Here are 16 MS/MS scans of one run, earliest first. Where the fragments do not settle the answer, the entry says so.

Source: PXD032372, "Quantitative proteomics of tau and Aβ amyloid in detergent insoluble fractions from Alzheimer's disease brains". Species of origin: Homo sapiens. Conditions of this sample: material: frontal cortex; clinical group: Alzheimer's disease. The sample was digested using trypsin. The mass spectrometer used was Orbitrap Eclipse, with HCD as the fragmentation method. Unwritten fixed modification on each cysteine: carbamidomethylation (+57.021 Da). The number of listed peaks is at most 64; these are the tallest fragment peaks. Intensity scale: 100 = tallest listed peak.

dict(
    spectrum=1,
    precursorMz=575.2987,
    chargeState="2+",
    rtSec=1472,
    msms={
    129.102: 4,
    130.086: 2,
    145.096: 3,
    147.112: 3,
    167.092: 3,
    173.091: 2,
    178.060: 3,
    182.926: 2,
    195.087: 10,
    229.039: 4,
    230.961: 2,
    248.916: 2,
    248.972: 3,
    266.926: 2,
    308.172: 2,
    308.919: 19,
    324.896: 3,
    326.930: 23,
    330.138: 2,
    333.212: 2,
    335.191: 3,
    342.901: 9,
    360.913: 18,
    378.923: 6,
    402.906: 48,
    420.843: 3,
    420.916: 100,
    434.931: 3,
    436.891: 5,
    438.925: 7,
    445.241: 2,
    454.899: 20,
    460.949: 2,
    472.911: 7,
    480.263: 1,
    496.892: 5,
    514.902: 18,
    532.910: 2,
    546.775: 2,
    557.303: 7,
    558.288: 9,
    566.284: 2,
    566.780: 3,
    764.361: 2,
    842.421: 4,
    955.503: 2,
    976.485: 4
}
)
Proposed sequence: GHISGSYITSK 0.90
Mods: none
Theoretical neutral mass: 1148.5826 Da
Precursor mass error: +0.2 ppm
Organism: Homo sapiens
Fragment annotation:
ion	m/z
y1-H2O	129.102
y1-NH3	130.086
y1	147.112
a2	167.092
b2	195.087
b3	308.172
y3	335.191
prec-NH3++	566.780
y8	842.421
y9	955.503

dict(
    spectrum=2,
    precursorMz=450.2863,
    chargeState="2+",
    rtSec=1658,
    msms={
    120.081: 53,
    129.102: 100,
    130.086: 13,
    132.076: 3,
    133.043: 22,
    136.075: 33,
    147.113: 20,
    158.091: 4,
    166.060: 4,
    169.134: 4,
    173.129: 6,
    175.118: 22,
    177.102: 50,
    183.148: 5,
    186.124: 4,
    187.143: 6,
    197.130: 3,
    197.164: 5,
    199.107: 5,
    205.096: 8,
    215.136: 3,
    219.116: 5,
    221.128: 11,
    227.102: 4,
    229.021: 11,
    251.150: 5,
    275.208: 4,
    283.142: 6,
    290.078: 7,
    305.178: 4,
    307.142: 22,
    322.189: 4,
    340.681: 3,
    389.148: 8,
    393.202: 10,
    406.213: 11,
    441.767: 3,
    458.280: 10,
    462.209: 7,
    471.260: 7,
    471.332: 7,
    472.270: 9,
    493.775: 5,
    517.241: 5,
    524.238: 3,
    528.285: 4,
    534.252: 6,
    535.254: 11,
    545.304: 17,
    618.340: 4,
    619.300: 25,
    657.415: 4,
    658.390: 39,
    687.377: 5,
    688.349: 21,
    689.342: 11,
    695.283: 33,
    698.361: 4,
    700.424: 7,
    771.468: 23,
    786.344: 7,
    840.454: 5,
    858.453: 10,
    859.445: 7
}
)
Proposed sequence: KLLSPVSR 0.98
Mods: none
Theoretical neutral mass: 898.5600 Da
Precursor mass error: -2.2 ppm
Organism: Homo sapiens
Fragment annotation:
ion	m/z
y1-NH3	158.091
y1	175.118
y4-NH3++	221.128
prec-NH3++	441.767
y4	458.280
y5-NH3	528.285
y5	545.304
y6	658.390
y7	771.468

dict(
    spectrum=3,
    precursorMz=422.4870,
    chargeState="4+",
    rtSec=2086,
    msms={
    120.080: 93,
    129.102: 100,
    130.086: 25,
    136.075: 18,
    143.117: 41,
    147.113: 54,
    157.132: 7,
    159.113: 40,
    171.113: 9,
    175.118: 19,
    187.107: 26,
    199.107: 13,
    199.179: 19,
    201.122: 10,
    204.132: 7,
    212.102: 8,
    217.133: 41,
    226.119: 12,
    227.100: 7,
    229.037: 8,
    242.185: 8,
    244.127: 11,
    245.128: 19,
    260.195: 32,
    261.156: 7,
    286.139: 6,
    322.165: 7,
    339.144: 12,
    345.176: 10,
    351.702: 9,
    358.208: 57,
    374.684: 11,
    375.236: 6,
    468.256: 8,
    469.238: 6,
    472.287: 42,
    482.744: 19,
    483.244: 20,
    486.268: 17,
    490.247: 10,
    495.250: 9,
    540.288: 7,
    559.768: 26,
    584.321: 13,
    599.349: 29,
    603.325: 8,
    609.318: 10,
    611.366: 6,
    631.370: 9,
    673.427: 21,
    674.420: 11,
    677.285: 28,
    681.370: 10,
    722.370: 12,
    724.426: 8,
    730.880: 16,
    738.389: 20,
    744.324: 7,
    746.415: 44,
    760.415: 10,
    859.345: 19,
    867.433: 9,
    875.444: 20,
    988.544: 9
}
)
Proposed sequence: IIDKTQLDEENLKK 0.85
Mods: none
Theoretical neutral mass: 1685.9200 Da
Precursor mass error: -0.6 ppm
Organism: Homo sapiens
Fragment annotation:
ion	m/z
y1-H2O	129.102
y1-NH3	130.086
y1	147.113
a2	199.179
y10++	609.318
y5	631.370
y12-NH3++	722.370
y12++	730.880
y6	760.415
y7	875.444
y8	988.544

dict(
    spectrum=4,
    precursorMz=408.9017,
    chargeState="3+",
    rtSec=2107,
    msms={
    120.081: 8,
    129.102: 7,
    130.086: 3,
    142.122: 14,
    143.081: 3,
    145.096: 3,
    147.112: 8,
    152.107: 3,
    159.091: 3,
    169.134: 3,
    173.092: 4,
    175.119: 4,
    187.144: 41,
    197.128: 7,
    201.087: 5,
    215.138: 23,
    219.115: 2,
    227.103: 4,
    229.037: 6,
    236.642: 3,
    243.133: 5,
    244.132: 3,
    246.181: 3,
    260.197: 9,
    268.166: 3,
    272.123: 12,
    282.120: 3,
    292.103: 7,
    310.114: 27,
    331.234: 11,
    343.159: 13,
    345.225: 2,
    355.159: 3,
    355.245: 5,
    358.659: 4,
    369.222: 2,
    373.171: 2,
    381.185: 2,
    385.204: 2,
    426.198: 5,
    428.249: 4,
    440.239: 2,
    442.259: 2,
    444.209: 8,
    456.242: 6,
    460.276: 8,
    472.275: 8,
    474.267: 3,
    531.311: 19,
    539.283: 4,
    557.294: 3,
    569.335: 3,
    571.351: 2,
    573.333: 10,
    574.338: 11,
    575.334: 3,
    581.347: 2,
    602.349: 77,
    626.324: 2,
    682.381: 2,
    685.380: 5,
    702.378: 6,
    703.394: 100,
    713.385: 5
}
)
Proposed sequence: VRVPETAPEVK 0.90
Mods: none
Theoretical neutral mass: 1223.6874 Da
Precursor mass error: -3.4 ppm
Organism: Homo sapiens
Fragment annotation:
ion	m/z
b2-NH3++	120.081
y1-H2O	129.102
y1-NH3	130.086
y1	147.112
y4++	236.642
y2	246.181
b3	355.245
y4	472.275
b5	581.347
b6	682.381
Further peaks fit a co-eluting peptide: ITAAEALK, 2+, precursor 408.74. Ions: b2 215.138, y2 260.197, y3 331.234, y4 460.276, y5 531.311, b6 557.294, y6 602.349, y7 703.394

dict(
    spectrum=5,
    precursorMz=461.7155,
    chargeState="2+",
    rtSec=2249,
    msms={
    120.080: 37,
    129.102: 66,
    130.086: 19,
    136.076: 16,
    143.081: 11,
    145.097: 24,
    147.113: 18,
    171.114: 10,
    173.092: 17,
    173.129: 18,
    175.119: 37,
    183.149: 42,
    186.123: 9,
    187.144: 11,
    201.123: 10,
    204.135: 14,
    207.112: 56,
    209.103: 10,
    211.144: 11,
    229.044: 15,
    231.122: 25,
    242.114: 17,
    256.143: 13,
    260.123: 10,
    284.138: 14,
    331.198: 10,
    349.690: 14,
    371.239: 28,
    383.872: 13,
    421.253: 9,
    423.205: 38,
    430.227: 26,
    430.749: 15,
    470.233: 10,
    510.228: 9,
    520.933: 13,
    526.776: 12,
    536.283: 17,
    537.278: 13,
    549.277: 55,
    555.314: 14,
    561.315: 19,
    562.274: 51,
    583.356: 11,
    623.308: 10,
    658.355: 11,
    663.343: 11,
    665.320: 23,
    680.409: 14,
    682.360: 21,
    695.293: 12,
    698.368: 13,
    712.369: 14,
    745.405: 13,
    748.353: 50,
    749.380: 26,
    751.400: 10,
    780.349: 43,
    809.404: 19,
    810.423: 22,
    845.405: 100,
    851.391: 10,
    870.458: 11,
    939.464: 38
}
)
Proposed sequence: AADEDVFR 0.90
Mods: none
Theoretical neutral mass: 921.4192 Da
Precursor mass error: -3.0 ppm
Organism: Homo sapiens
Fragment annotation:
ion	m/z
imm. F	120.080
b2	143.081
y1	175.119
y3	421.253
y4	536.283
y5	665.320
y6	780.349
y7	851.391
Further peaks fit a co-eluting peptide: SFPIEQSSHPVR, 3+, precursor 461.90. Ions: y3 371.239, y6 682.360, y7 810.423, y8 939.464

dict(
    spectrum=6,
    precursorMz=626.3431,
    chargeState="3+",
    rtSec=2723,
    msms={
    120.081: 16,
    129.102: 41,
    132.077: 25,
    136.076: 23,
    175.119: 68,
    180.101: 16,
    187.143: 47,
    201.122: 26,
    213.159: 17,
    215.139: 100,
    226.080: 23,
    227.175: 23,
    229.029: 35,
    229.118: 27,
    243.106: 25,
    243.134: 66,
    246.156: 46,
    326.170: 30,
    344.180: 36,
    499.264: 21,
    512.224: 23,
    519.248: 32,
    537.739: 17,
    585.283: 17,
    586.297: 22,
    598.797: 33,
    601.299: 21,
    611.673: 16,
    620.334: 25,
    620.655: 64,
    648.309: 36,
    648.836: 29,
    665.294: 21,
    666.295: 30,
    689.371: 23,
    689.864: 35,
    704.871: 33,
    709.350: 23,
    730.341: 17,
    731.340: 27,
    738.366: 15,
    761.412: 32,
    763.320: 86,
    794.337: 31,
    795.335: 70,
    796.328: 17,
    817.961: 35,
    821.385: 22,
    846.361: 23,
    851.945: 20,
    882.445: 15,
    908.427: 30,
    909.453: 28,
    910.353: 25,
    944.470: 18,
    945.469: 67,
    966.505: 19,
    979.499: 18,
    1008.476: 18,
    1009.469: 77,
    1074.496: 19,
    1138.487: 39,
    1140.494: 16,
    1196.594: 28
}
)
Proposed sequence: NQLLLVTEEKENYKR 0.99
Mods: none
Theoretical neutral mass: 1876.0054 Da
Precursor mass error: +1.1 ppm
Organism: Homo sapiens
Fragment annotation:
ion	m/z
imm. Y	136.076
y1	175.119
b2-NH3	226.080
b2	243.106
y9++	598.797
prec-H2O+++	620.334
prec-NH3+++	620.655
y11++	704.871
y5	709.350
y12++	761.412
y13++	817.961
b14++	851.945
y7	966.505
y9	1196.594

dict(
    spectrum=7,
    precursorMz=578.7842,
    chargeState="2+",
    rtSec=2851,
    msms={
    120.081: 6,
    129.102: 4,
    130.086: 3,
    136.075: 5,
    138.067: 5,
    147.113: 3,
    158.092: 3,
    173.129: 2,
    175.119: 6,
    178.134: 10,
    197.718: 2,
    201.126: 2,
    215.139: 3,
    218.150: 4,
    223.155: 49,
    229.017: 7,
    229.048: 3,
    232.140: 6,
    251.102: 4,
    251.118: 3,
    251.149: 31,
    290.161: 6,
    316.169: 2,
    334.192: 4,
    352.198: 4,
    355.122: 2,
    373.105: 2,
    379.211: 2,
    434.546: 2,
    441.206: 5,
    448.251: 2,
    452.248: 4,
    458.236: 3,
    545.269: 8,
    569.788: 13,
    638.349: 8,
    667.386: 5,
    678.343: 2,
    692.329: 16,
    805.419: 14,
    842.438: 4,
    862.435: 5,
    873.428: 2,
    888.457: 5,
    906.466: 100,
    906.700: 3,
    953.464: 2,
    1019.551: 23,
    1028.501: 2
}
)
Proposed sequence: QGEGFSVYAAK 0.90
Mods: none
Theoretical neutral mass: 1155.5560 Da
Precursor mass error: -1.9 ppm
Organism: Homo sapiens
Fragment annotation:
ion	m/z
imm. F	120.081
y1-H2O	129.102
y1-NH3	130.086
imm. Y	136.075
y1	147.113
a2	158.092
y2-NH3	201.126
y2	218.150
b4-NH3	355.122
y4	452.248
y6	638.349
y8	842.438
y9-H2O	953.464
y10	1028.501

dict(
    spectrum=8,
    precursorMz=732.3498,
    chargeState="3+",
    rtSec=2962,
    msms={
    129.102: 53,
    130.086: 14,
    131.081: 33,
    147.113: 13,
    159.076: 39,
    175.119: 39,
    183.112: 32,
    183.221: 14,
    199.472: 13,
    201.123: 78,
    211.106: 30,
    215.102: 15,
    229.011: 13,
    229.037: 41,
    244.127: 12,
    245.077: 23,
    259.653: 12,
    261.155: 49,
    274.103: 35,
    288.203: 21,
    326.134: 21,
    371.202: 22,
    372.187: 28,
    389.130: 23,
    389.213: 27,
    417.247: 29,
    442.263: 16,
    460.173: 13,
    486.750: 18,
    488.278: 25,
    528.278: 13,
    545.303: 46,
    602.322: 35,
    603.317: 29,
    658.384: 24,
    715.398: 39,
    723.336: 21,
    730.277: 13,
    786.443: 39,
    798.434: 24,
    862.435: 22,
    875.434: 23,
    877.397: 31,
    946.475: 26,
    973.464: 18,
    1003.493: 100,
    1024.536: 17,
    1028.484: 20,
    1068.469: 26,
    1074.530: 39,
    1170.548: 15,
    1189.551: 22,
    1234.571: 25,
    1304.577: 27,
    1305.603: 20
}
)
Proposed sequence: KDVVIQDDDVECTM[Oxidation]VEKR 0.90
Mods: oxidation on M14
Theoretical neutral mass: 2194.0246 Da
Precursor mass error: +1.4 ppm
Fragment annotation:
ion	m/z
y1	175.119
b2	244.127
b4	442.263
b7	798.434
y7-CH4SO	875.434
y14++	877.397
b9	1028.484
y8	1068.469
Further peaks fit a co-eluting peptide: EVDEQM[Oxidation]LNVQNK, 2+, precursor 731.84. Ions: y1 147.113, y2 261.155, y3 389.213, y4 488.278, y5 602.322, y7 862.435, y10 1234.571

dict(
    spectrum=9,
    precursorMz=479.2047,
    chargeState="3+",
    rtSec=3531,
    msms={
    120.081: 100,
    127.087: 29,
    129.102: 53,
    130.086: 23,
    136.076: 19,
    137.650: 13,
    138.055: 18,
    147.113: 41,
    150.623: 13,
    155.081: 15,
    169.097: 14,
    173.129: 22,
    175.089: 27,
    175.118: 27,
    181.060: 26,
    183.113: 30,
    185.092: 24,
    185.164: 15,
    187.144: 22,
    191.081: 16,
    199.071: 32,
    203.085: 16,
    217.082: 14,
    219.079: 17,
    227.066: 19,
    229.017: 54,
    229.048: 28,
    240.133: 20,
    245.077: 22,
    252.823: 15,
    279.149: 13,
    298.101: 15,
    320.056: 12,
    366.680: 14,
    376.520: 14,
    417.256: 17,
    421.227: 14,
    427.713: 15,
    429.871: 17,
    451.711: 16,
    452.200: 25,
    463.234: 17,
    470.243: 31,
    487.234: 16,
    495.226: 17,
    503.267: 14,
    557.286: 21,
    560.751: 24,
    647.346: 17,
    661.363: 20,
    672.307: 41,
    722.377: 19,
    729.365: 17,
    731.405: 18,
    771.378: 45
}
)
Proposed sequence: EDAM[Oxidation]AMVDHCLK 0.70 / EDAMAM[Oxidation]VDHCLK 0.30
Organism: Homo sapiens
Fragment annotation (best match):
ion	m/z
y1-H2O	129.102
y1-NH3	130.086
y1	147.113
a2	217.082
b2-H2O	227.066
b2	245.077
y4++	279.149
b3-H2O	298.101
y7++	451.711
y8++	487.234
y4	557.286
y9++	560.751
y5	672.307
y6	771.378

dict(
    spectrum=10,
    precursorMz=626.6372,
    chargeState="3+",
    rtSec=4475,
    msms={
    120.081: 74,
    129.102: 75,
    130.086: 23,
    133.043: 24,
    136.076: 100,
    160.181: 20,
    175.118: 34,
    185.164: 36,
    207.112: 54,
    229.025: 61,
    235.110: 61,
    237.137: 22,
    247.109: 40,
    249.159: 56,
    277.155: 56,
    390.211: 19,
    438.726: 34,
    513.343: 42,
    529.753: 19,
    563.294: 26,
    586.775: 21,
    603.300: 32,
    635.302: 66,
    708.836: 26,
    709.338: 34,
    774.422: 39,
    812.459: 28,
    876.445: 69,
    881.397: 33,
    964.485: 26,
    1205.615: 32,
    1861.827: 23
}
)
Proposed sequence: SFVQFPNASEAHLAM[Oxidation]GR 0.90
Mods: oxidation on M15
Theoretical neutral mass: 1876.8890 Da
Precursor mass error: +0.4 ppm
Organism: Homo sapiens
Fragment annotation:
ion	m/z
imm. F	120.081
y1	175.118
a2	207.112
b2	235.110
y10++	529.753
y5	563.294
y11++	586.775
y12-CH4SO++	603.300
y12++	635.302
y13++	708.836
y13++ iso1	709.338

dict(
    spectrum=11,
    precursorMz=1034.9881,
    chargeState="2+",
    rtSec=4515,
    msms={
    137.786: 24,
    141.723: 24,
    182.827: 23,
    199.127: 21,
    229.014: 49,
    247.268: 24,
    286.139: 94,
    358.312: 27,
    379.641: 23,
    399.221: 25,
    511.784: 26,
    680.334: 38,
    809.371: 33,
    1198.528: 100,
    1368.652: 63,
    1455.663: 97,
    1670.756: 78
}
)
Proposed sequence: GDIISQSGLSNSTESLDSMK 0.90
Mods: none
Theoretical neutral mass: 2067.9630 Da
Precursor mass error: -0.7 ppm
Organism: Homo sapiens
Fragment annotation:
ion	m/z
b3	286.139
b4	399.221
y6	680.334
y7	809.371
y11	1198.528
y14	1455.663
y16	1670.756

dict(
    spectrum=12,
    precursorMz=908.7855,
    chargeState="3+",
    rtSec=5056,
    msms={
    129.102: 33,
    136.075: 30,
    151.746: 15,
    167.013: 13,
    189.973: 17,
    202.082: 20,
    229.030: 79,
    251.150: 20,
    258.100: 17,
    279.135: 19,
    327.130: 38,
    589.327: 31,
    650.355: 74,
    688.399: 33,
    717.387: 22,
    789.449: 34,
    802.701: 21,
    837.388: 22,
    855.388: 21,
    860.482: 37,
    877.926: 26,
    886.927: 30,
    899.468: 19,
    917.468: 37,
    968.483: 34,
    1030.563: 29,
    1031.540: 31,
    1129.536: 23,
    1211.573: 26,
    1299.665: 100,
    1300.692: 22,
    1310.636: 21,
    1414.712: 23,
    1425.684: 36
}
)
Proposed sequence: LLHM[Oxidation]ESQLQDVDPGGDLATVNSQLK 0.90
Mods: oxidation on M4
Theoretical neutral mass: 2723.3436 Da
Precursor mass error: -3.3 ppm
Organism: Homo sapiens
Fragment annotation:
ion	m/z
y1-H2O	129.102
internal NS	202.082
internal LH	251.150
internal DPGG	327.130
y5	589.327
y13++	650.355
y6	688.399
y7	789.449
b7-H2O	837.388
b7	855.388
y8	860.482
b8	968.483
b10	1211.573
y13	1299.665
b11	1310.636
y14	1414.712
b12	1425.684

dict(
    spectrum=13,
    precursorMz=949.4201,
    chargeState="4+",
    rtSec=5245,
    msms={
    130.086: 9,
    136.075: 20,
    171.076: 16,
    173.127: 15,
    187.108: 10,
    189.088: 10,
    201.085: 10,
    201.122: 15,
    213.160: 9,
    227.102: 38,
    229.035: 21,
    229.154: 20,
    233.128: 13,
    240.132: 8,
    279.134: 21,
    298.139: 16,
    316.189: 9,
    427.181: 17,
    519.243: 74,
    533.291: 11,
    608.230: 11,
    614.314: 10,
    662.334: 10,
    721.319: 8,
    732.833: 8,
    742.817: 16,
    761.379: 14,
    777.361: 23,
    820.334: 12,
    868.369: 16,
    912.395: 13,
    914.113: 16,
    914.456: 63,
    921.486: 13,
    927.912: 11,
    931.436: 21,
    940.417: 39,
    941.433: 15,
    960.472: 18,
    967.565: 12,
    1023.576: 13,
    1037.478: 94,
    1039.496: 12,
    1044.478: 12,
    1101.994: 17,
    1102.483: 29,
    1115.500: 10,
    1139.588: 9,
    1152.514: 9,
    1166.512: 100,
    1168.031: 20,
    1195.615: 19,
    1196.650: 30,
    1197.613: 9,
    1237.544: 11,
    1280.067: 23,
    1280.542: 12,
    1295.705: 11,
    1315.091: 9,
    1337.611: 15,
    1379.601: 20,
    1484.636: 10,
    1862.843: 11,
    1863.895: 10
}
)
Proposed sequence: VSAAEALAHAYFSQYHDPEDEPEAEPYDESVEAK 0.90
Mods: none
Theoretical neutral mass: 3793.6544 Da
Precursor mass error: -0.8 ppm
Organism: Homo sapiens
Fragment annotation:
ion	m/z
y1-NH3	130.086
imm. Y	136.075
b2	187.108
internal AE	201.085
y2-NH3	201.122
internal PE	227.102
b3-H2O	240.132
internal PEA	298.139
internal EPEA	427.181
y9++	519.243
y5	533.291
y6	662.334
y7	777.361
b10	921.486
b17++	931.436
y8	940.417
y9	1037.478
b19++	1044.478
b20++	1101.994
y10	1166.512
y11	1237.544
b24++	1315.091
b25++	1379.601

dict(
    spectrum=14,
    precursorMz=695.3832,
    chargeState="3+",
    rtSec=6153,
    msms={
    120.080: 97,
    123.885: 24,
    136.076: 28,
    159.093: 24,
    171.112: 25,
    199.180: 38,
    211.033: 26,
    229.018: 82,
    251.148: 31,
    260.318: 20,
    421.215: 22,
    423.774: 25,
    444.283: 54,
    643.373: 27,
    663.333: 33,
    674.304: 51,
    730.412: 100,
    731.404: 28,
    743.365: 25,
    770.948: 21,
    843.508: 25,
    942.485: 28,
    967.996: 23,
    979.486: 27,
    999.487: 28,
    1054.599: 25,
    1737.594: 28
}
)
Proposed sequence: LGFDTLHGLVSTLSAQPSLK 0.90
Mods: none
Theoretical neutral mass: 2083.1314 Da
Precursor mass error: -1.7 ppm
Organism: Homo sapiens
Fragment annotation:
ion	m/z
imm. F	120.080
b2	171.112
b8++	421.215
y4	444.283
y6	643.373
y7	730.412
y8	843.508

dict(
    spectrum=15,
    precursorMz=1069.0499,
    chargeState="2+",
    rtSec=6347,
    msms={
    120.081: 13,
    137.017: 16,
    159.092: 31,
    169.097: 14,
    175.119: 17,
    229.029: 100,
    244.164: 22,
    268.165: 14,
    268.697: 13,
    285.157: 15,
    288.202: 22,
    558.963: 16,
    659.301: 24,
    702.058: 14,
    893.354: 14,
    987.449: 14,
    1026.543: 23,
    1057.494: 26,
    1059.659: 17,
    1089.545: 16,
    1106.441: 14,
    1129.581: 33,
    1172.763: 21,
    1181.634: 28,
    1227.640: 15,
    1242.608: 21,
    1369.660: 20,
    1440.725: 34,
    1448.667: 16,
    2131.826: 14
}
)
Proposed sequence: VQGVAELAQALAAEGYYDIR 0.90
Mods: none
Theoretical neutral mass: 2136.0851 Da
Precursor mass error: +0.1 ppm
Organism: Homo sapiens
Fragment annotation:
ion	m/z
y1	175.119
b3	285.157
y2	288.202
y9	1057.494
y12	1369.660
y13	1440.725

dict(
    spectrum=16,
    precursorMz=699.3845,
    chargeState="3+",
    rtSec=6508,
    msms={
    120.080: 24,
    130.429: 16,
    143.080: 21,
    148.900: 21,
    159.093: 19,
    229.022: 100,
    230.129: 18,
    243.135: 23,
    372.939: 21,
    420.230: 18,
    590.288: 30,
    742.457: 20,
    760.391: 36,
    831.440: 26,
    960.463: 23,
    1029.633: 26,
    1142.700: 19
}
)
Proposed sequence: AAAEAALAAVLALEAGLSAEQR 0.60
Fragment annotation:
ion	m/z
b2	143.080
y5	590.288
y7	760.391
y8	831.440
y9	960.463